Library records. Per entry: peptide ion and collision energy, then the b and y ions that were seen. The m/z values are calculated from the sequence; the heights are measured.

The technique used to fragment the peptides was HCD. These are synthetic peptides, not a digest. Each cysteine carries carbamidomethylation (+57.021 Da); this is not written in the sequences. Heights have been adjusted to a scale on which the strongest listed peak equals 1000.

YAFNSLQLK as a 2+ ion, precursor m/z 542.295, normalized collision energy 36
  147.113 = 260 y(1)
  235.108 = 840 b(2)
  260.197 = 320 y(2)
  382.176 = 40 b(3)
  388.255 = 370 y(3)
  501.340 = 260 y(4)
  588.372 = 550 y(5)
  702.414 = 660 y(6)
  849.483 = 1000 y(7)
  920.520 = 440 y(8)

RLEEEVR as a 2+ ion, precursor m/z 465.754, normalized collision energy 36
  175.119 = 800 y(1)
  270.192 = 50 b(2)
  274.187 = 480 y(2)
  399.235 = 170 b(3)
  403.230 = 120 y(3)
  528.278 = 360 b(4)
  532.273 = 180 y(4)
  657.320 = 1000 b(5)
  661.315 = 300 y(5)
  756.389 = 150 b(6)
  774.399 = 450 y(6)

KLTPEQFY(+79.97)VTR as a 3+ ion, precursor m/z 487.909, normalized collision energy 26
  175.119 = 110 y(1)
  188.121 = 20 y(3)^2
  220.647 = 20 b(4)^2
  242.186 = 150 b(2)
  276.167 = 270 y(2)
  285.168 = 90 b(5)^2
  309.636 = 20 y(4)^2
  343.234 = 480 b(3)
  349.198 = 50 b(6)^2
  375.235 = 360 y(3)
  383.170 = 480 y(5)^2
  440.287 = 110 b(4)
  447.199 = 70 y(6)^2
  544.247 = 20 b(8)^2
  560.247 = 650 y(8)^2
  569.329 = 490 b(5)
  610.771 = 120 y(9)^2
  618.265 = 1000 y(4)
  697.388 = 410 b(6)
  765.333 = 840 y(5)
  844.456 = 100 b(7)
  893.392 = 30 y(6)
  1022.434 = 20 y(7)
  1087.486 = 20 b(8)